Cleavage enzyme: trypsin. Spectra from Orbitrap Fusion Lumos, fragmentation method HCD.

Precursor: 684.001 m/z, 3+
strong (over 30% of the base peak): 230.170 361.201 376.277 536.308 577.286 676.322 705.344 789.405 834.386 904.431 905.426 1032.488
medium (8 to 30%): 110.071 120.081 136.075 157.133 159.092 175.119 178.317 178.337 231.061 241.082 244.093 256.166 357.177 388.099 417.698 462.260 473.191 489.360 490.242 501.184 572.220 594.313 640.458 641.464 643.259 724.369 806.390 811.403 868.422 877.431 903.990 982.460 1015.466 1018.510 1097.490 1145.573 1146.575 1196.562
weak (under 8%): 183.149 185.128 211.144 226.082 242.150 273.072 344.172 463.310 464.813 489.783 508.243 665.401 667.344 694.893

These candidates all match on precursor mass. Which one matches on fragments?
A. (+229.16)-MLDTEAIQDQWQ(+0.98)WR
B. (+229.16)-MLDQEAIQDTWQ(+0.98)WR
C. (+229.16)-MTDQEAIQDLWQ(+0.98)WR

Choice C, (+229.16)-MTDQEAIQDLWQ(+0.98)WR. How many b and y ions does each candidate match? 4 for A, 4 for B and 15 for C.

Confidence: 0.99
What each peak is:
- int(AI-CO), 157.133
- immonium W, 159.092
- y1+, 175.119
- int(AI), 185.128
- cleaved tag, 230.170
- int(IQ), 242.150
- int(DQ), 244.093
- y2-NH3+, 344.172
- int(IQD), 357.177
- y2+, 361.201
- b2+, 462.260
- y3+, 490.242
- b3+, 577.286
- y4+, 676.322
- b4+, 705.344
- y5+, 789.405
- a5+, 806.390
- b5+, 834.386
- a6+, 877.431
- y6+, 904.431
- b6+, 905.426
- y7-NH3+, 1015.466
- b7+, 1018.510
- y7+, 1032.488
- y8+, 1145.573
- b8+, 1146.575